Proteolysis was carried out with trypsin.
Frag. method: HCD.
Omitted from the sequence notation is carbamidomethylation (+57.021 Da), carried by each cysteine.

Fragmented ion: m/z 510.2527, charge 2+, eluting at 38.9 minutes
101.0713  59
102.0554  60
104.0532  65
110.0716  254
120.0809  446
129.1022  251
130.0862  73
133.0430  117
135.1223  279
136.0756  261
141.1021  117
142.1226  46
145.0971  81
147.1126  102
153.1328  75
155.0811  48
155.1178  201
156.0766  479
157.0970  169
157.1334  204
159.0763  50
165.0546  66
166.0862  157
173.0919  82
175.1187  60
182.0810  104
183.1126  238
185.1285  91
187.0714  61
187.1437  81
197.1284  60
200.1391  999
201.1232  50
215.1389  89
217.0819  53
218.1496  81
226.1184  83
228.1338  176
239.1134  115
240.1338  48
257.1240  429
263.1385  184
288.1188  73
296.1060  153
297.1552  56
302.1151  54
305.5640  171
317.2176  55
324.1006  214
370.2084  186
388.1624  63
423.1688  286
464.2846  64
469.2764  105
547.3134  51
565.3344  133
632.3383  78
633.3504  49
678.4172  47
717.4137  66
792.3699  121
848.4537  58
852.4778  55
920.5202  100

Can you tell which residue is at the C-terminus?
Histidine, symbol H.

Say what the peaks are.
immonium H 110.0716 | immonium C(cam) 133.0430 | immonium Y 136.0756 | y1 156.0766 | a2 200.1391 | b2 228.1338 | y2-H2O 239.1134 | y2 257.1240 | y3 370.2084 | b3 388.1624 | internal CYV 423.1688 | y4 469.2764 | y5 632.3383 | y6 792.3699

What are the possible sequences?
NICYVITH (probable) or NLCYVITH (outside chance)

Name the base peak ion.
m/z 200.1391 = a2; the first 2 residues (NI), charge 1+, minus CO.

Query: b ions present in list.
b2 and b3.

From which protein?
Myosin regulatory light chain 11 (Myl11, P97457), residues 155 to 162; number of other genes with the same peptide: 2.

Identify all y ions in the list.
y1, y2, y3, y4, y5 and y6.